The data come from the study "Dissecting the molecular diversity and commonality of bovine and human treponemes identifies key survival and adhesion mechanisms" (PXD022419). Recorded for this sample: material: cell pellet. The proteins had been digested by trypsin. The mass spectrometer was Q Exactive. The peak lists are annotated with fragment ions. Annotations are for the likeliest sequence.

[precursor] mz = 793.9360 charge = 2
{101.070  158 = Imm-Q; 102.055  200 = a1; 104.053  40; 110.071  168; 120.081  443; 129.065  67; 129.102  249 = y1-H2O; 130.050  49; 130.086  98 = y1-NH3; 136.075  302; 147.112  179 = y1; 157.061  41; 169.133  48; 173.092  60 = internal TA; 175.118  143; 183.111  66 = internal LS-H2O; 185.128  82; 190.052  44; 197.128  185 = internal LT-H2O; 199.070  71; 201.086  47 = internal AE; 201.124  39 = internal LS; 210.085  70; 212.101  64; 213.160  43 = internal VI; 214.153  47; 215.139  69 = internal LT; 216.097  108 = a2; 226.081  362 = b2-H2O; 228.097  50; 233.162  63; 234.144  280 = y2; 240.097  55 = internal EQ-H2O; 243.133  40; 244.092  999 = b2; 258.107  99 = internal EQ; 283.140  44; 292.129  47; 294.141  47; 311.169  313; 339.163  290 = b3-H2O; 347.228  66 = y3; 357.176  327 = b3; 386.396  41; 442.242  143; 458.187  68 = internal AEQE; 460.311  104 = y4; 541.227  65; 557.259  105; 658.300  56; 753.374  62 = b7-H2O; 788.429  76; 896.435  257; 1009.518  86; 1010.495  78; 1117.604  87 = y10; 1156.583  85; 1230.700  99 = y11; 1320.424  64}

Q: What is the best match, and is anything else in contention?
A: ENLLTAEQEVILSK
Assignment confidence: very high, 99%

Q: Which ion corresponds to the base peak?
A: It is b2 at m/z 244.092: the first 2 residues (EN), charge 1+.